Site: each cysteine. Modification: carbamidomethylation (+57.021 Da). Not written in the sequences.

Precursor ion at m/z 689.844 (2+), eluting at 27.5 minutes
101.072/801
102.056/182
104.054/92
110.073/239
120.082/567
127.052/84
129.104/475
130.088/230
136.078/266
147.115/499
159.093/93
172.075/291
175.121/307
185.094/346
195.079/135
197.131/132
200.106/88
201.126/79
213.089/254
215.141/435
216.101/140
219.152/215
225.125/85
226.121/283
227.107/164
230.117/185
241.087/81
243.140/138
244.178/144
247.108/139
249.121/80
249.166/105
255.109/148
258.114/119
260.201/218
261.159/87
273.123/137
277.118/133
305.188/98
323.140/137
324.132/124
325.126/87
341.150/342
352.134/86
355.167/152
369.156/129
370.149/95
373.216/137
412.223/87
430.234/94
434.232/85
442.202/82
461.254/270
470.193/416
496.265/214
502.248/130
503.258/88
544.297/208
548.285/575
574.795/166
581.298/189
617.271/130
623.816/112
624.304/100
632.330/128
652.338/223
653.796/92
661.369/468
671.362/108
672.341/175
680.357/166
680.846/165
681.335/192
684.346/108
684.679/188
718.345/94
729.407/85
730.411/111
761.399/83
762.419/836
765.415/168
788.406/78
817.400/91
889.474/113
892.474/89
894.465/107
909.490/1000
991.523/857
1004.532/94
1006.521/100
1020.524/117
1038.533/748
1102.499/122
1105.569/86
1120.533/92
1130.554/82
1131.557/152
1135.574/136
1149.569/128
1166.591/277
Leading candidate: DPQEFTLSGTQR (99%)
Modified residues: none; Molecular formula: C58H91N17O22; Share of listed intensity explained: 43%; Bonds covered: 9 of 11; From protein: Tenascin (TNC, P24821); Species: Homo sapiens; Neutral mass: 1377.673 Da; Order not fixed by the main ion series: G9-Q11
Marked peaks:
y1	175.121
y4	461.254
y5	548.285
y6	661.369
y7	762.419
y8	909.490
y9	1038.533
y10	1166.591
y11++	632.330
b2	213.089
b3	341.150
b4	470.193
y9-H2O	1020.524
y10-NH3	1149.569
y10-H2O++	574.795
y11-NH3++	623.816
b2-H2O	195.079
b3-H2O	323.140
a2	185.094
a4	442.202
p-NH3++	681.335
int PQE	355.167
Q immonium	101.072
E immonium	102.056
F immonium	120.082

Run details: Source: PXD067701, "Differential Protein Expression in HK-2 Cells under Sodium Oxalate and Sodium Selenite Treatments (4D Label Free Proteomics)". Sample origin: Homo sapiens. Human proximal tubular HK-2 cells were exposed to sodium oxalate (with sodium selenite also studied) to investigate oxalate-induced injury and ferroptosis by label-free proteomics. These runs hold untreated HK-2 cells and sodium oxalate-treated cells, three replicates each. Sample conditions: strain: HK-2; material: cells; treatment: sodium oxalate. The protein sample was treated with trypsin for digestion. Measured on Q Exactive (HCD).